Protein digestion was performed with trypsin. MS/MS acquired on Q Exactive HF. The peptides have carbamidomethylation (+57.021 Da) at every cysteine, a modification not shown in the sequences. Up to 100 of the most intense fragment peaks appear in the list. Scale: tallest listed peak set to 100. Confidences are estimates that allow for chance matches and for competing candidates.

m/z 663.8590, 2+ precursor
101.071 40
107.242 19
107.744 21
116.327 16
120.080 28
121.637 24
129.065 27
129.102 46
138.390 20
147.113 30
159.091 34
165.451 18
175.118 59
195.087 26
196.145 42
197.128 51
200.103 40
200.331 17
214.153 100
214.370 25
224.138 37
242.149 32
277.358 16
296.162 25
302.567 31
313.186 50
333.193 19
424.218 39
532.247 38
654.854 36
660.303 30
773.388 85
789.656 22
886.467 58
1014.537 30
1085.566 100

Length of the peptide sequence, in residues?
Residues: 12.

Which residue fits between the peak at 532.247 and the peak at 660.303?
Taking the difference yields 128.056, in agreement with glutamine (Q), residue mass 128.059.

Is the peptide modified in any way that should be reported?
No.

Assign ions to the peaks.
101.071: a1, 175.118: y1, 200.103: internal AQ, 214.153: a2, 224.138: b2-H2O, 242.149: b2, 296.162: b3-NH3, 313.186: b3, 424.218: b4-NH3, 532.247: y5, 654.854: parent-H2O 2+, 660.303: y6, 773.388: y7, 886.467: y8, 1014.537: y9, 1085.566: y10

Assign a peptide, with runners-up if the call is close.
QIAQILQENGGR 0.99